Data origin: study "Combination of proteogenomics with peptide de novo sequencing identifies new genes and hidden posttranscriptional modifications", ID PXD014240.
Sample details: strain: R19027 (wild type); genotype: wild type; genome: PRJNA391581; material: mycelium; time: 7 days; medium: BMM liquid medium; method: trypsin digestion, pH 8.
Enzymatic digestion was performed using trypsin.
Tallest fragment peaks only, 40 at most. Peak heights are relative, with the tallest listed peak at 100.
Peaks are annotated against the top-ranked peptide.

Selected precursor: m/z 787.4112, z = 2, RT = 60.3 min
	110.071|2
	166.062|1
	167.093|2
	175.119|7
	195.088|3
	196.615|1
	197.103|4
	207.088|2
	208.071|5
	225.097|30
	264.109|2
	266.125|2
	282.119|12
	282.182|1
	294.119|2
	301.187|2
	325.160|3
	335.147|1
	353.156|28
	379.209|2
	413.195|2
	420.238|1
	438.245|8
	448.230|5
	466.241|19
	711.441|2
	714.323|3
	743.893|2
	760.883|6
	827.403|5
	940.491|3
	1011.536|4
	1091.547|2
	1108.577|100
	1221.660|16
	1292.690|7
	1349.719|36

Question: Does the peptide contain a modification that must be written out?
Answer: No.

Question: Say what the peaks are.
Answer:
175.119	y1
714.323	y5
827.403	y6
940.491	y7
1108.577	y9
1221.660	y10
1292.690	y11
1349.719	y12
743.893	y13(2+)
225.097	b2
282.119	b3
353.156	b4
466.241	b5
1091.547	y9-17
207.088	b2-18
264.109	b3-18
335.147	b4-18
448.230	b5-18
197.103	a2
325.160	a4
438.245	a5
167.093	internal HG-28
195.088	internal HG
266.125	internal HGA
282.182	internal ALP
379.209	internal HGAL
110.071	Imm-H

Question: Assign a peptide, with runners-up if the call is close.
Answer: SHGALPAILFNYDR
Estimated confidence: confident

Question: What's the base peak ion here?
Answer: What appears at m/z 1108.577 is y9, namely the last 9 residues (PAILFNYDR), charge 1+.